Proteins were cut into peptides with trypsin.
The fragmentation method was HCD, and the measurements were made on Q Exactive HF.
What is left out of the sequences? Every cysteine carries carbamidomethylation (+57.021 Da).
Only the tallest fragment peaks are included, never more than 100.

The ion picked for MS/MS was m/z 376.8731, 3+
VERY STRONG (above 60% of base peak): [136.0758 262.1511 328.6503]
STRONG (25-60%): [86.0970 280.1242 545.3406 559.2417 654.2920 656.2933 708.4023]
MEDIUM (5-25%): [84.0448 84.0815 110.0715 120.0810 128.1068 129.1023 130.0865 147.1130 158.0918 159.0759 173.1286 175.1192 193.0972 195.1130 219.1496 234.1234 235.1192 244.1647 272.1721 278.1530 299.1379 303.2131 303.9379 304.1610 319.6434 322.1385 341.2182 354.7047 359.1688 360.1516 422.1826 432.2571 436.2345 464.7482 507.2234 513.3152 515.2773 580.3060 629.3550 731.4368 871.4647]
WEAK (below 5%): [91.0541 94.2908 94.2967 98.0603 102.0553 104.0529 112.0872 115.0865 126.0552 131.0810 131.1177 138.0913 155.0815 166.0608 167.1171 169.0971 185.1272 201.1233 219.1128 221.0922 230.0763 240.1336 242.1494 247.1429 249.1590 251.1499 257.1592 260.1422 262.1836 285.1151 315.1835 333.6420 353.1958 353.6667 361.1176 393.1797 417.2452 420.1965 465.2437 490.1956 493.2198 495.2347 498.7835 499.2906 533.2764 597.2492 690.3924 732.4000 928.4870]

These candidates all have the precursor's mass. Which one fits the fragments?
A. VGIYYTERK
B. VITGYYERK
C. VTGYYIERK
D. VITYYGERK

Option: C; peptide: VTGYYIERK. b and y ions that find a matching peak: 4 for A, 4 for B, 12 for C and 4 for D.

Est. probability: 99%
Peak identities: 84.0448 (immonium E-H2O) | 84.0815 (immonium K-NH3) | 86.0970 (immonium L/I) | 102.0553 (immonium E) | 112.0872 (immonium R-NH3) | 129.1023 (y1-H2O) | 130.0865 (y1-NH3) | 136.0758 (immonium Y) | 147.1130 (y1) | 173.1286 (a2) | 201.1233 (b2) | 240.1336 (b3-H2O) | 303.2131 (y2) | 322.1385 (int. TGY) | 354.7047 (y5^2+) | 432.2571 (y3) | 436.2345 (y6^2+) | 464.7482 (y7^2+) | 515.2773 (y8^2+) | 545.3406 (y4) | 690.3924 (y5-H2O) | 708.4023 (y5) | 871.4647 (y6) | 928.4870 (y7)